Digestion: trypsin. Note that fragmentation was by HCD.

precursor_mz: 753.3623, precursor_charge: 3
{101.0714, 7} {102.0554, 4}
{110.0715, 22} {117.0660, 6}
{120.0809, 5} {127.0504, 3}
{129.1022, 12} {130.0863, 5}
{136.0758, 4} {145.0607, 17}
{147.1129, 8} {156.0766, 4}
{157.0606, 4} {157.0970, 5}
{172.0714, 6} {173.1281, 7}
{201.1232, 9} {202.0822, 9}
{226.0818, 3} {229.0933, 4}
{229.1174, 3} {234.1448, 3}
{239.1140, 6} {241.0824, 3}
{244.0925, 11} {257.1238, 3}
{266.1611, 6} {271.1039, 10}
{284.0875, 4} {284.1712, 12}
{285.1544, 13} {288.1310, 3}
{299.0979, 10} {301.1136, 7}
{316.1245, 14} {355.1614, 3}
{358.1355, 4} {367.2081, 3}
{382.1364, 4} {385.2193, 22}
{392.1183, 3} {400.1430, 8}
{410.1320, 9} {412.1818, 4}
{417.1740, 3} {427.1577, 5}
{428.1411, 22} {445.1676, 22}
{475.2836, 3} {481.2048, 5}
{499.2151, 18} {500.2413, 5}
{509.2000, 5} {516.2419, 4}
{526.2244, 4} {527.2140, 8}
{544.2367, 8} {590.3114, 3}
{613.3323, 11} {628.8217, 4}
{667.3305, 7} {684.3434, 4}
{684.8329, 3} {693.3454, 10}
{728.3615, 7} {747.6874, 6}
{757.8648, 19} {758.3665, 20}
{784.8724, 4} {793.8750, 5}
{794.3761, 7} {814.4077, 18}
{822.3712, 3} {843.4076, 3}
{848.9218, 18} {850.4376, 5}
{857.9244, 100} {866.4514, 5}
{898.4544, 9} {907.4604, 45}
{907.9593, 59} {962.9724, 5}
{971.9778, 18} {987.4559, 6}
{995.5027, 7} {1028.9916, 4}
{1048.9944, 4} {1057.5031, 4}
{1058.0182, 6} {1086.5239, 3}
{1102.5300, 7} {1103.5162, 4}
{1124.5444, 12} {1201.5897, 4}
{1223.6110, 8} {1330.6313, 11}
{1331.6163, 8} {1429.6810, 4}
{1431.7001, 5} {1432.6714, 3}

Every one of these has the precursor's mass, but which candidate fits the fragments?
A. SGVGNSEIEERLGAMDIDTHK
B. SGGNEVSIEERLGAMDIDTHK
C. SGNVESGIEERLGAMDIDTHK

B - SGGNEVSIEERLGAMDIDTHK. Matched b and y ions stand at 13 for A, 21 for B and 13 for C.

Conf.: confident
Labelled peaks: 102.0554: immonium E, 110.0715: immonium H, 117.0660: a2+, 127.0504: b2-H2O+, 129.1022: y1-H2O+, 130.0863: y1-NH3+, 145.0607: b2+, 147.1129: y1+, 172.0714: GN internal, 173.1281: SI-CO internal, 201.1232: SI internal, 202.0822: b3+, 226.0818: NE-H2O internal, 229.0933: GGN internal, 229.1174: EV internal, 239.1140: TH internal, 244.0925: NE internal, 266.1611: y2-H2O+, 284.1712: y2+, 288.1310: a4+, 299.0979: b4-NH3+, 301.1136: GNE internal, 316.1245: b4+, 358.1355: GGNE internal, 367.2081: y3-H2O+, 385.2193: y3+, 417.1740: a5+, 427.1577: b5-H2O+, 428.1411: b5-NH3+, 445.1676: b5+, 500.2413: y4+, 516.2419: a6+, 526.2244: b6-H2O+, 527.2140: b6-NH3+, 544.2367: b6+, 613.3323: y5+, 628.8217: y11++, 684.3434: y12-H2O++, 684.8329: y12-NH3++, 693.3454: y12++, 728.3615: y6+, 747.6874: precursor-NH3+++, 757.8648: y13++, 758.3665: y13++ iso1, 814.4077: y14++, 848.9218: y15-H2O++, 857.9244: y15++, 898.4544: y16-H2O++, 907.4604: y16++, 907.9593: y16++ iso1, 962.9724: y17-H2O++, 971.9778: y17++, 987.4559: y9+, 1028.9916: y18++, 1048.9944: y19-NH3++, 1057.5031: y19++